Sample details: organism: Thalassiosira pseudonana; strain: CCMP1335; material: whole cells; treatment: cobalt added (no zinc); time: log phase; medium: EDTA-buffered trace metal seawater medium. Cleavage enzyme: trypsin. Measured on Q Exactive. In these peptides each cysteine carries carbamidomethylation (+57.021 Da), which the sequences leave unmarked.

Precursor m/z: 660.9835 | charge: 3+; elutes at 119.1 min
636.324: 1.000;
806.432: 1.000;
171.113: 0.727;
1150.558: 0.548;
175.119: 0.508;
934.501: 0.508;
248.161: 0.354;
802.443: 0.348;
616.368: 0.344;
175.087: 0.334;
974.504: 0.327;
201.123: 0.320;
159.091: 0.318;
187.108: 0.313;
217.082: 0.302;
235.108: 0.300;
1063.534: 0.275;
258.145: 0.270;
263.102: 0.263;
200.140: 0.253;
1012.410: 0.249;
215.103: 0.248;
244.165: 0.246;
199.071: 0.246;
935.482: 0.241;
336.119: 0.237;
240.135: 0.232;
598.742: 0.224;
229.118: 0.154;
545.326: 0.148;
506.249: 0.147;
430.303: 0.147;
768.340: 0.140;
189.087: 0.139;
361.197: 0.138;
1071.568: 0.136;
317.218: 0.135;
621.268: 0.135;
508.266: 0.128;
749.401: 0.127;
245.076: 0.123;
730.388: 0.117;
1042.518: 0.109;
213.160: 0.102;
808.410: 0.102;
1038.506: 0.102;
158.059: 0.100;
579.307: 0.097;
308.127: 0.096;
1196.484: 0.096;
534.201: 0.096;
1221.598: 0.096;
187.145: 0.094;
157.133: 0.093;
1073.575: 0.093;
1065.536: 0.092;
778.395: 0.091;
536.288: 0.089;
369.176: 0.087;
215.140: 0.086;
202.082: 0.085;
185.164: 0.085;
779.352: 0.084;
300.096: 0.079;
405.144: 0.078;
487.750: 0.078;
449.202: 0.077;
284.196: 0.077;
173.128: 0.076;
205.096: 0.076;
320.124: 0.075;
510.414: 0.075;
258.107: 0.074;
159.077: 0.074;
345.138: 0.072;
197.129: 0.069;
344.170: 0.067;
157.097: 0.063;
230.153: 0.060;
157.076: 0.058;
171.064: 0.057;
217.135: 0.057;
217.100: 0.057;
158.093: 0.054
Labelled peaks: 158.09 y1-NH3, 175.12 y1, 487.75 y8 2+, 536.29 y9 2+, 730.39 y6, 778.40 y14-H2O 2+, 779.35 b7, 974.50 y8, 1071.57 y9
Putative peptide: M[Oxidation]M[Oxidation]ILNSGMPPFNDINVR [low]; else MM[Oxidation]ILNSGM[Oxidation]PPFNDINVR [very low]; else M[Oxidation]MILNSGM[Oxidation]PPFNDINVR [very low]
Protein: Solute-binding protein family 5 domain-containing protein (THAPSDRAFT_bd938, B8LEL7)
Position in protein: 500-516
Likely interfering peptide: VASEQGIGAFWR (2+, m/z 660.84): 171.11 b2, 258.15 b3, 361.20 y2, 508.27 y3, 579.31 y4, 636.32 y5, 806.43 y7, 1063.53 y9